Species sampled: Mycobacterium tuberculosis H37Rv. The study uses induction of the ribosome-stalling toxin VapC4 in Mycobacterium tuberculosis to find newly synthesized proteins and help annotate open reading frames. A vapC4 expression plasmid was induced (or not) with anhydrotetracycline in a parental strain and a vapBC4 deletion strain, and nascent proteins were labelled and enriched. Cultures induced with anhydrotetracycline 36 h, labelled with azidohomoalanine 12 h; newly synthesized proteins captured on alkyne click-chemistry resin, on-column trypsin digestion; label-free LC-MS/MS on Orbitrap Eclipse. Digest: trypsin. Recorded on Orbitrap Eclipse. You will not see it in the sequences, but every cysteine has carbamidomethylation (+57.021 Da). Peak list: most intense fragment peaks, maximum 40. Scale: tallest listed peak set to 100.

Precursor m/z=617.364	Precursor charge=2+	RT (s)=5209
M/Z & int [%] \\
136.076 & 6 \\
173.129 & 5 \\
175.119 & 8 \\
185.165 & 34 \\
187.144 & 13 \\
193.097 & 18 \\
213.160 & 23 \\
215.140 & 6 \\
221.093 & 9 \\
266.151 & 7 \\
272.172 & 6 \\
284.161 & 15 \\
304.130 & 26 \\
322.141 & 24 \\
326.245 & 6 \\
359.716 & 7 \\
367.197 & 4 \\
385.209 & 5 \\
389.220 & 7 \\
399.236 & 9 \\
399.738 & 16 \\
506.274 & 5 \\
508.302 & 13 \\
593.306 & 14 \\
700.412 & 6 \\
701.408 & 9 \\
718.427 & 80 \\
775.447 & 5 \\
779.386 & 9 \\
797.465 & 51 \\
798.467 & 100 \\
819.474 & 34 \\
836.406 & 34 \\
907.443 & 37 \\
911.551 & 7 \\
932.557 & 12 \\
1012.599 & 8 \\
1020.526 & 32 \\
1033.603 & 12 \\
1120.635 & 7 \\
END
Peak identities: 718.427: y6, 819.474: y7, 284.161: b3-H2O, 508.302: y9-H2O 2+, 932.557: y8, 1033.603: y9, 175.119: y1, 359.716: y6 2+, 1120.635: y10, 136.076: immonium Y, 173.129: a2
Suggested sequence: LSTLTPYLVAR (confidence 99%)
Mods: none
Theoretical neutral mass: 1232.7129 Da
Backbone bonds with an ion: 6 of 10
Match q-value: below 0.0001
Protein's organism: Mycobacterium tuberculosis
Precursor neutral mass: 1232.713 Da
Apparently also in the isolation window: VIIAGWSAYPR (2+, m/z 616.84): 213.160: b2, 272.172: y2, 326.245: b3, 506.274: y4, 593.306: y5, 779.386: y6, 836.406: y7, 907.443: y8, 1020.526: y9